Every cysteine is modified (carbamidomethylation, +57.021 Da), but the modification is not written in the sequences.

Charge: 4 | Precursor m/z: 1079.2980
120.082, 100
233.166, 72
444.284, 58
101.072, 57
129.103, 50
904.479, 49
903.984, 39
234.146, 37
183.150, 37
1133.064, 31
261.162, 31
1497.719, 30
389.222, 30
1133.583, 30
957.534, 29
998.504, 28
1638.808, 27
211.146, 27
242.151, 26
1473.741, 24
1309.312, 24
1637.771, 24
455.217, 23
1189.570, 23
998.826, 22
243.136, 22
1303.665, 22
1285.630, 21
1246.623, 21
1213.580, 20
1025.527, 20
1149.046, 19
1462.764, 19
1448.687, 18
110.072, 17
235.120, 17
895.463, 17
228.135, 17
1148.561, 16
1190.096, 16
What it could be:
#1 FLQADEGAEYDKVIEINLSELEPHVN(+0.98)GPFTPDLSTPISK (65%)
#2 FLQADEGAEYDKVIEINLSELEPHVNGPFTPDLSTPISK selected as M+1 (5%)
#3 anything else (30%)
What each peak is under the best match: y2+ = 234.146; y4+ = 444.284; y9+ = 957.534; y17++ = 904.479; y19++ = 1025.527; y21++ = 1133.583; y22++ = 1190.096; y24++ = 1303.665; y35+++ = 1285.630; y36+++ = 1309.312; b2+ = 261.162; b3+ = 389.222; b20++ = 1133.064; b21++ = 1189.570; y1-H2O+ = 129.103; y17-H2O++ = 895.463; b13-H2O+ = 1448.687; b27-H2O++ = 1497.719; a2+ = 233.166; PI-CO internal = 183.150; PI internal = 211.146; IN internal = 228.135; PH internal = 235.120; LQ internal = 242.151; IE internal = 243.136; imm. Q = 101.072; imm. H = 110.072; imm. F = 120.082

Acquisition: This one is from Candida albicans. Sample details: material: isolated mitochondria; extract: FASP trypsin digest. Enzymatic digestion was performed using trypsin. Tandem mass spectra were obtained on LTQ Orbitrap Elite by means of HCD fragmentation.